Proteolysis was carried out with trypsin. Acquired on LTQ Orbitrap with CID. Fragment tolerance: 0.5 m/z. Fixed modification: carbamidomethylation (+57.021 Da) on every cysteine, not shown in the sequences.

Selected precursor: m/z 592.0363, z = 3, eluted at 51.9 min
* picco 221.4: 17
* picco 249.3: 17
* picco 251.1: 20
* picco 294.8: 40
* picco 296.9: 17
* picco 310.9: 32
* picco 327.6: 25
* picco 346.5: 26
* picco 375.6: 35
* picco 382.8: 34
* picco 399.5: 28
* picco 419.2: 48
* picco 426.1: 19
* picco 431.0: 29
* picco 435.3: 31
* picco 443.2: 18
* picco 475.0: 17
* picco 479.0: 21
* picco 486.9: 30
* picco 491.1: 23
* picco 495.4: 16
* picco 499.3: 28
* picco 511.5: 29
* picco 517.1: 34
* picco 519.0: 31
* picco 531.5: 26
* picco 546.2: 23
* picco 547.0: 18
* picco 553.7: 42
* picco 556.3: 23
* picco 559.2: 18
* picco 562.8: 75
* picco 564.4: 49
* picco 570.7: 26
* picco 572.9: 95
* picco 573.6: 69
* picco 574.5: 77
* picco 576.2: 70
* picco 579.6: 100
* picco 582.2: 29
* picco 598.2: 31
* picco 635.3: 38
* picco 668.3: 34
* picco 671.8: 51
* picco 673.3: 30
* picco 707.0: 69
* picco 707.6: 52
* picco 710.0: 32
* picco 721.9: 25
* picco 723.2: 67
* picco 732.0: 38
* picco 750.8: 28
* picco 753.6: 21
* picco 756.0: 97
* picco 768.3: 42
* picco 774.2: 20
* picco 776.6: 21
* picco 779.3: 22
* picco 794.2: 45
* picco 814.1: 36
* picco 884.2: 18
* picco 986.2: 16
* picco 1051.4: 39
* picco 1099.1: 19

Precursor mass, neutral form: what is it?
Taking the proton mass 1.00728 off the m/z and then multiplying by 3 gives 1773.087 Da.

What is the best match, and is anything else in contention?
SKLVGILGLGIFGSTIAK
Estimated confidence: confident

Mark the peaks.
519.0 = y5, 559.2 = y6-NH3, 576.2 = y6, 598.2 = b6, 671.8 = b14++, 723.2 = y7, 768.3 = b8, 779.3 = b16++, 1051.4 = b11

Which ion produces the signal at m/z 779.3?
The ion b16++ gives the peak at m/z 779.3; it corresponds to the first 16 residues (SKLVGILGLGIFGSTI), charge 2+.

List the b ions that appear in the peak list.
b6, b8, b11, b14 and b16.

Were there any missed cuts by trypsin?
Yes, 1; the enzyme did not cut after K2.

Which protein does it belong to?
Trk system potassium uptake protein TrkA (C8U37_11844, A0A2T5IEH2), residues 2 to 19.